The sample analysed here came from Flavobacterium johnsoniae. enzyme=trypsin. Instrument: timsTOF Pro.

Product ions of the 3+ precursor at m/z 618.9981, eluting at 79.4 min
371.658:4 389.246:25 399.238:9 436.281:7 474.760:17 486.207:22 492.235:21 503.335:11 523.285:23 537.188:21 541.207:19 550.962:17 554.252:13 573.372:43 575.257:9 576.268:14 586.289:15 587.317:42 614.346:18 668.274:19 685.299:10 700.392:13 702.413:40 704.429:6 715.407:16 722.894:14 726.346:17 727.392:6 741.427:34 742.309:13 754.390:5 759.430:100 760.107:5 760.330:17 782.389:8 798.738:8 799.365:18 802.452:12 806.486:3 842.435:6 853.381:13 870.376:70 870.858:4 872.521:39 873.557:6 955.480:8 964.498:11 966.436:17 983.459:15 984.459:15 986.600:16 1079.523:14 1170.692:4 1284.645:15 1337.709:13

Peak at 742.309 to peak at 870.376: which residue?
A residue mass of 128.059, that of glutamine (Q), matches the observed gap of 128.067.

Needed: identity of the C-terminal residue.
It is arginine (R).

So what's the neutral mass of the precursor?
1853.972 Da, calculated as (m/z − 1.00728) × 3.

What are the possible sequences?
PSPGTNMGQLLGEALTLR (near certain)

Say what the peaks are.
759.430 → y_7
870.376 → b_9
573.372 → y_5
702.413 → y_6
872.521 → y_8
741.427 → y_7-18
389.246 → y_3
668.274 → b_7-17
966.436 → b_10-17
983.459 → b_10
984.459 → b_10 iso1
1079.523 → b_11-17
554.252 → b_6
742.309 → b_8
685.299 → b_7
1170.692 → y_11

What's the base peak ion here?
mz=759.430; ion=y_7; description=the last 7 residues (GEALTLR), charge 1+

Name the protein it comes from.
RagB/SusD domain protein (Fjoh_0184, A5FNK0), residues 135 to 152.

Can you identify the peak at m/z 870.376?
m/z 870.376 is due to b_9, that is, the first 9 residues (PSPGTNMGQ), charge 1+.